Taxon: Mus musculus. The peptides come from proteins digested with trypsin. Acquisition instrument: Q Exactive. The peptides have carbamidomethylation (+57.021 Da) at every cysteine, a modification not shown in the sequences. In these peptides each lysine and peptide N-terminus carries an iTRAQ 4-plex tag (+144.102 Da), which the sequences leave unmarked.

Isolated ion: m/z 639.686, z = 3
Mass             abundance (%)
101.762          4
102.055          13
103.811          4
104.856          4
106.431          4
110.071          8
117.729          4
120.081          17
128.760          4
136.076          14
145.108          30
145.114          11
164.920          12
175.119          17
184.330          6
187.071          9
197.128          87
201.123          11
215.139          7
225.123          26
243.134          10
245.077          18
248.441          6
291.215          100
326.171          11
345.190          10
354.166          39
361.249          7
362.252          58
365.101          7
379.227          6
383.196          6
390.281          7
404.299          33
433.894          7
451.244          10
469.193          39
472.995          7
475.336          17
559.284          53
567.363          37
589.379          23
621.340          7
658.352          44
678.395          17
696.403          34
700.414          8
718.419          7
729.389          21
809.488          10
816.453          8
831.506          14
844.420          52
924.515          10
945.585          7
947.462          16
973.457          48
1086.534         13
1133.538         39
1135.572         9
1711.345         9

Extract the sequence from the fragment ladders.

For the precursor at m/z 639.686 in charge state 3+, the neutral mass is 1916.036 Da.

From a start of water plus a proton (19.018), the y ions read from the C-terminal end:
y1 291.215: +272.197 = K(+144.10)
y2 362.252: +71.037 = A
y3 475.336: +113.084 = L/I
y4 589.379: +114.043 = N
y5 718.419: +129.040 = E
y6 831.506: +113.087 = L/I
From the last y ion up to MH+: 1085.54 = a gap (residues unknown)

With a proton (1.007) as the starting point, the b ladder from the N-terminus reads:
b2 345.190: +344.183 = a gap that fits A + E, after taking off the terminal +144.10 (order open)
b4 559.284: +214.094 = a gap that fits D + V (order open)
b5 658.352: +99.068 = V
b6 729.389: +71.037 = A
b7 844.420: +115.031 = D
b8 973.457: +129.037 = E
b9 1086.534: +113.077 = L/I

What the steps support is [344.183 Da][214.094 Da]VADELLENLAK; they leave the rest open. Mass does not tell L from I, so L stands for either.

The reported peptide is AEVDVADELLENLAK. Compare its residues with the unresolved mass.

Gap 344.183 -> (itraq4)-AE (344.182)
Gap 214.094 -> VD (214.095)
Total: 1916.035 Da calculated, 1916.036 Da from the precursor.

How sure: very high
Peak identities: 102.06: imm(E) | 145.11: whole tag | 187.07: int(AD) | 215.14: int(EL-CO) | 225.12: int(EL-H2O) | 243.13: int(EL) | 245.08: int(DE) | 291.22: y1+ | 345.19: b2+ | 362.25: y2+ | 475.34: y3+ | 559.28: b4+ | 589.38: y4+ | 621.34: y10-H2O++ | 658.35: b5+ | 700.41: y5-H2O+ | 718.42: y5+ | 729.39: b6+ | 831.51: y6+ | 844.42: b7+ | 973.46: b8+ | 1086.53: b9+